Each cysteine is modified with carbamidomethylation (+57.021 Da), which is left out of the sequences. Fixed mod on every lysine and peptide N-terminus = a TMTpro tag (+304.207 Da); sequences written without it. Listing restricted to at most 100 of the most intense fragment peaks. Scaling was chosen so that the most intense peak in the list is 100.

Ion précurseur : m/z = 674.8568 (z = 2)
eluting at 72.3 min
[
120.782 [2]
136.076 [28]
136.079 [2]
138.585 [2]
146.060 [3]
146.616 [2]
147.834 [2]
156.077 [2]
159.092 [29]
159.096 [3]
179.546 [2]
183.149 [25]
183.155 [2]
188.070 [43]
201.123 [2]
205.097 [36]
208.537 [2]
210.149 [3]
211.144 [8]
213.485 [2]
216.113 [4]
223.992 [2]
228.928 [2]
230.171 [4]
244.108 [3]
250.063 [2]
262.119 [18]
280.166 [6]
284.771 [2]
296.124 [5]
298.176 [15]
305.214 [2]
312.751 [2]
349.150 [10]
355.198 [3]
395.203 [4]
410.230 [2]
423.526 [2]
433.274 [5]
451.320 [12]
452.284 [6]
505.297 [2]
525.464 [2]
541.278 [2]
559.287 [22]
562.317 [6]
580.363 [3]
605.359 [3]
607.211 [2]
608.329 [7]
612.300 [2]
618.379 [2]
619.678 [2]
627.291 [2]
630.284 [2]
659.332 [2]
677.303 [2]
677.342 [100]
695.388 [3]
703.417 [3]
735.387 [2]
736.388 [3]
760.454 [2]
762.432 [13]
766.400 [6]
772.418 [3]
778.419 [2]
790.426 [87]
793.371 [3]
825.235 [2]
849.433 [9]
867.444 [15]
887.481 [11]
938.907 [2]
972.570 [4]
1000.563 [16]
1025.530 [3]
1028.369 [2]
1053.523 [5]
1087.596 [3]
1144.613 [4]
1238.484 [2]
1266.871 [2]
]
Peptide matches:
#1 QEDIPISGW (secure, 99%)
Molecular formula: C55[13C]7H94N12[15N]2O19 | Calculated monoisotopic mass: 1347.6995 Da | Mass error: -0.4 ppm | Matched intensity: 64% | Backbone bonds with an ion: 8 of 8 | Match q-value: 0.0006 | Protein's organism: Mus musculus | Precursor neutral mass: 1347.699 Da
Peak annotations: {"159.092": "immonium W", "183.149": "internal-IP-CO", "201.123": "internal-IS", "205.097": "y1+", "211.144": "internal-IP", "244.108": "y2-H2O+", "262.119": "y2+", "280.166": "internal-PIS-H2O", "298.176": "internal-PIS", "305.214": "cleaved tag", "349.150": "y3+", "355.198": "internal-PISG", "433.274": "b1+", "541.278": "y5-H2O+", "559.287": "y5+", "562.317": "b2+", "659.332": "b3-H2O+", "677.342": "b3+", "762.432": "a4+", "772.418": "b4-H2O+", "790.426": "b4+", "887.481": "b5+", "972.570": "a6+", "1000.563": "b6+", "1087.596": "b7+", "1144.613": "b8+"}

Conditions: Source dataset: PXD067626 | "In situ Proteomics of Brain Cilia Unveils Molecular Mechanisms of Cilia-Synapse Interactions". Sampled organism(s): Mus musculus. For digestion, trypsin was used. Peptides were fragmented with HCD.